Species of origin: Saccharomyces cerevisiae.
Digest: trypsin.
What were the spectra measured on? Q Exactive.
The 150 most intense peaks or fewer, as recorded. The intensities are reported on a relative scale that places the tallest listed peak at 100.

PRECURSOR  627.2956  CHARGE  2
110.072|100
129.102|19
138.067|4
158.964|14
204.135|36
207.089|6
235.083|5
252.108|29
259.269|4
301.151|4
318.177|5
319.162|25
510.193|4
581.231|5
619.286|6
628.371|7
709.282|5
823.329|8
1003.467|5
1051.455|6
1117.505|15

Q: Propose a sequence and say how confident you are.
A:
#1 HNEEAQNLNGK: 99%

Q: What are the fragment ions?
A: 204.135 [y2]; 318.177 [y3]; 252.108 [b2]; 510.193 [b4]; 581.231 [b5]; 709.282 [b6]; 823.329 [b7]; 129.102 [y1-H2O]; 301.151 [y3-NH3]; 235.083 [b2-NH3]; 110.072 [imm. H]